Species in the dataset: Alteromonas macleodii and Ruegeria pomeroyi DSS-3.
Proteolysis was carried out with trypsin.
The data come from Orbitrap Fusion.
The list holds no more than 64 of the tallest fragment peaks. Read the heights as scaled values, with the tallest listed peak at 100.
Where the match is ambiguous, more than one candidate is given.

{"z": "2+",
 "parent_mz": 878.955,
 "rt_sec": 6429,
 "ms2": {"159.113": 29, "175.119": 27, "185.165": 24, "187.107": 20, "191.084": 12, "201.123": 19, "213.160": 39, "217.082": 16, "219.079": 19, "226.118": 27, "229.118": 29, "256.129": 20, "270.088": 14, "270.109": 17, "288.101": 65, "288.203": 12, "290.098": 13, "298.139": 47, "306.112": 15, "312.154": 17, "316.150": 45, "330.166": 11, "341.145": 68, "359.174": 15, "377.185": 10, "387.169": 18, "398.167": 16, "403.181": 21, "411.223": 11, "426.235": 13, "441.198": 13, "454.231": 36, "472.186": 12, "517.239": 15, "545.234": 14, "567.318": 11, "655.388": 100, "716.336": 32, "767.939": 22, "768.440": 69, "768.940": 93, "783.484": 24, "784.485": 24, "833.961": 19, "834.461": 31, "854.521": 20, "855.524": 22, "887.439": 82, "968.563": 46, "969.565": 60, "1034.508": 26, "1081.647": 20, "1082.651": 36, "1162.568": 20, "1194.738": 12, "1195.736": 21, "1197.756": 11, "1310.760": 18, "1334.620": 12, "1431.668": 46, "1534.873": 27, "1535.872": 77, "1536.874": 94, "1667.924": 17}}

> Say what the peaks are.
175.119 is y1 +R | 288.203 is y2 +L | 887.439 is y8 | 1034.508 is y9 +F | 1162.568 is y11 +GA | 1334.620 is y13 +GD | 1431.668 is y14 +P | 716.336 is y14++ | 213.160 is b2 +LV | 185.165 is a2

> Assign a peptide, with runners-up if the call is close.
LVLPGDGAFPAC(+57.02)AAELR
ID confidence: 99%

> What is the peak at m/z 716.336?
m/z 716.336 = y14++; the last 14 residues (PGDGAFPACAAELR), charge 2+.

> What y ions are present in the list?
y1, y2, y8, y9, y11, y13 and y14.

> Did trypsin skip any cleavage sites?
No missed sites.

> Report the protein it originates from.
Imidazole glycerol phosphate synthase subunit HisH (hisH, Q5LU93, Ruegeria pomeroyi), residues 47 to 63.